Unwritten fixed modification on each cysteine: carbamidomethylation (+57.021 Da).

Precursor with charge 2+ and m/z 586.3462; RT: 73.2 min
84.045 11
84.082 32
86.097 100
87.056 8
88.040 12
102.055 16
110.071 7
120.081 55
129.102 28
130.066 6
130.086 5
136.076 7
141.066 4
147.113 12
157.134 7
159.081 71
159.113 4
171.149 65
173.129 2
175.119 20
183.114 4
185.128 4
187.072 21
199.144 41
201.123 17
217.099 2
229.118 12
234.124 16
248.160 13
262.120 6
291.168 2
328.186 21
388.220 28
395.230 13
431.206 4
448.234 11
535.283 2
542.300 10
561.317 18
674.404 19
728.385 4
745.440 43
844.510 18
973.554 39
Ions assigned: 175.119 is y(1), 448.234 is y(3), 561.317 is y(4), 674.404 is y(5), 745.440 is y(6), 844.510 is y(7), 973.554 is y(8), 199.144 is b(2), 328.186 is b(3), 431.206 is y(3)-NH3, 171.149 is a(2), 157.134 is internal AL-CO, 185.128 is internal AL, 201.123 is internal VE-CO, 229.118 is internal VE, 84.045 is immonium E-H2O, 86.097 is immonium L/I, 102.055 is immonium E
Putative peptide: VVEVALLCIR (prob. 99%)
Modifications: only the fixed ones; Formula: C52H94N14O14S; Mass error: -1.4 ppm; Matched intensity: 56%; Cleavages seen: 7 of 9; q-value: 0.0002; Precursor neutral mass: 1170.678 Da; Order taken from the database: C8-I9

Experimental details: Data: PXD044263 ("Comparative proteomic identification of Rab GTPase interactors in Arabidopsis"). The sample under study is from Arabidopsis thaliana. Liquid-grown seedling roots treated with NAA; DTSSP crosslinking, microsome solubilisation in CHAPS, anti-GFP magnetic bead co-IP; short SDS-PAGE, in-gel trypsin digestion; C18 nanoLC 60 min gradient, Q Exactive HF, top-12 HCD. Conditions of this sample: strain: Col-0; material: roots; treatment: naphthyl acetic acid; dose: 5 µM; time: 3 days after treatment (17 days growth); medium: 0.3x Murashige and Skoog, 1% sucrose, liquid; extract: anti-GFP co-immunoprecipitation of crosslinked microsomes. The sample was digested using trypsin.